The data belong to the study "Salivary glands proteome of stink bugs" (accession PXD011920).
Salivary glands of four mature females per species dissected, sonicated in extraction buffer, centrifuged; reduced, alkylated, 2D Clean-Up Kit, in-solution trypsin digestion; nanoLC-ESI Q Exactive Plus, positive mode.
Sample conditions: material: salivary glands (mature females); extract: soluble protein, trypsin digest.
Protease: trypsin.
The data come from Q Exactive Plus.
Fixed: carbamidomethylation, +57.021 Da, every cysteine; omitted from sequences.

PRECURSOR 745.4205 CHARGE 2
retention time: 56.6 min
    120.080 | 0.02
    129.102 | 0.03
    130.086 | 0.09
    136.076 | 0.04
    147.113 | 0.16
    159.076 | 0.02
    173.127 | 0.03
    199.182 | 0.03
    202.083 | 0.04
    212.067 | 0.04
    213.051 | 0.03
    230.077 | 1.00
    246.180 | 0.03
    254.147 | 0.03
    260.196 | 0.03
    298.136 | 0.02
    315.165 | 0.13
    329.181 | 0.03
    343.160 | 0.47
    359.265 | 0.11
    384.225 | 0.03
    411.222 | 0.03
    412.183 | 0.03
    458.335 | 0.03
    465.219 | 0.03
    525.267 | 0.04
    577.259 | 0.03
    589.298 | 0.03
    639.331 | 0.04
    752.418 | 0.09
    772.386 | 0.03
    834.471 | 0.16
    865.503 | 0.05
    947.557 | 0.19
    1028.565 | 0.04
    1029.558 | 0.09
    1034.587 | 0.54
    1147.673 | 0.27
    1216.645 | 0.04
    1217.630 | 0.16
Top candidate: DNLLSLDNFVLVK
Confidence in the match: near certain, 99%
Molecular formula: C68H112N16O21 | Theoretical neutral mass: 1488.8188 Da | Backbone bonds with an ion: 9 of 12 | Measured neutral mass: 1488.826 Da
Labelled peaks: immonium F at 120.08, y1-H2O at 129.10, y1-NH3 at 130.09, y1 at 147.11, a2 at 202.08, b2-H2O at 212.07, b2-NH3 at 213.05, b2 at 230.08, y2 at 246.18, a3 at 315.17, b3 at 343.16, y3 at 359.27, y4 at 458.34, b5-H2O at 525.27, b6-NH3 at 639.33, y7 at 834.47, y8 at 947.56, y9 at 1034.59, y10 at 1147.67